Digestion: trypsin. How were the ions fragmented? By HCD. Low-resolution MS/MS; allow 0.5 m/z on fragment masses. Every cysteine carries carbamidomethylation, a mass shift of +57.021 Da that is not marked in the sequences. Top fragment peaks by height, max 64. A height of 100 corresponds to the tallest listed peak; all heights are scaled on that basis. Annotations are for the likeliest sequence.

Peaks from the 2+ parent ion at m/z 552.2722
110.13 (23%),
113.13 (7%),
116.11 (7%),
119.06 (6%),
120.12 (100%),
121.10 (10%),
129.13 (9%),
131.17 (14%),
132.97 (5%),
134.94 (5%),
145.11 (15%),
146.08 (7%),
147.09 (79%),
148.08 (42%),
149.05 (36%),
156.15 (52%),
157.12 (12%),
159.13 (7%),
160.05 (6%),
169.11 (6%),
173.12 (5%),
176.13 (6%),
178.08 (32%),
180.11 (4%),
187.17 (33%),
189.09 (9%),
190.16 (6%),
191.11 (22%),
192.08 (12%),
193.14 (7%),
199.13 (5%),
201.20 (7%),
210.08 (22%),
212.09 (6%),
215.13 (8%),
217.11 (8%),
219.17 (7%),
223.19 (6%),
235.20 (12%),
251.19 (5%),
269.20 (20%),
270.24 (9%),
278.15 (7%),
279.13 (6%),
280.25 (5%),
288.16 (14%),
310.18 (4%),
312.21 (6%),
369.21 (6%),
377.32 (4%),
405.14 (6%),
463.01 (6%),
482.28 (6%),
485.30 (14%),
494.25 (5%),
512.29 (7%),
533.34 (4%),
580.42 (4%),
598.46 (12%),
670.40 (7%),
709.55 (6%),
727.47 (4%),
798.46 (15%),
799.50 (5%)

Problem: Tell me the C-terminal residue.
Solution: Histidine, i.e. H.

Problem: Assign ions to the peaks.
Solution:
156.15: y1 +H
269.20: y2 +L
485.30: y4 +SE
598.46: y5 +L
727.47: y6 +E
798.46: y7 +A
159.13: b2 +GT
377.32: b4 +FA
251.19: y2-H2O
580.42: y5-H2O
288.16: b3-H2O
131.17: a2
278.15: a3
110.13: immonium H
120.12: immonium F
799.50: y7 isotope

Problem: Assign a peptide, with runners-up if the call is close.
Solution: GTFAELSELH 99%

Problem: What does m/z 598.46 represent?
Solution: m/z 598.46 corresponds to y5, i.e. the last 5 residues (LSELH), charge 1+.

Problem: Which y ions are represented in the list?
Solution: y1, y2, y4, y5, y6 and y7.